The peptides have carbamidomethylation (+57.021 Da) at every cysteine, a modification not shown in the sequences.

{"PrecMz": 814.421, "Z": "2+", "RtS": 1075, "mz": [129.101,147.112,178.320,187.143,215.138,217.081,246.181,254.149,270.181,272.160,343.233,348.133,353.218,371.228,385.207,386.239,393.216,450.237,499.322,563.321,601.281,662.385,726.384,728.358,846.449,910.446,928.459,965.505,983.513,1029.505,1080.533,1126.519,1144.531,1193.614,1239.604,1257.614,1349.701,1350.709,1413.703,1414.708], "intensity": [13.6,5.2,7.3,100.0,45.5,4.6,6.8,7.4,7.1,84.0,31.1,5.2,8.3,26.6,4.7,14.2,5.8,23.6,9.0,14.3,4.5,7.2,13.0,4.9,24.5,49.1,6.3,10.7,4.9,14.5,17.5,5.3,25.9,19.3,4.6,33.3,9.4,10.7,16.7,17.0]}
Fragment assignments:
147.112: y_1 +K
246.181: y_2 +V
393.216: y_3 +M[Oxidation]
450.237: y_4 +G
563.321: y_5 +L
726.384: y_6 +Y
928.459: y_7 +W[Oxidation]
1029.505: y_8 +T
1144.531: y_9 +D
1257.614: y_10 +I
1413.703: y_12 +GV
215.138: b_2 +TL
272.160: b_3 +G
371.228: b_4 +V
129.101: y_1-H2O
386.239: y_4-CH4SO
499.322: y_5-CH4SO
662.385: y_6-CH4SO
965.505: y_8-CH4SO
1080.533: y_9-CH4SO
1126.519: y_9-H2O
1193.614: y_10-CH4SO
1239.604: y_10-H2O
1349.701: y_12-CH4SO
254.149: b_3-H2O
353.218: b_4-H2O
187.143: a_2
343.233: a_4
217.081: internal DT
270.181: internal LGV
385.207: internal GVID
1350.709: y_12-CH4SO isotope
1414.708: y_12 isotope
Hits:
- TLGVIDTW[Oxidation]YLGM[Oxidation]VK, probability 0.90
Mods: oxidation on W8 and oxidation on M12
Formula: C75H118N16O22S
Intensity explained: 86%
Bond coverage: 12 of 13
Observed mass: 1626.827 Da
Order taken from the database: T1-L2

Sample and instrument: Sample species: Methanococcus maripaludis. Conditions of this sample: material: Strep-Tactin affinity-purified protein complexes. Digestion protease: trypsin. Analysis was carried out on Orbitrap Fusion Lumos.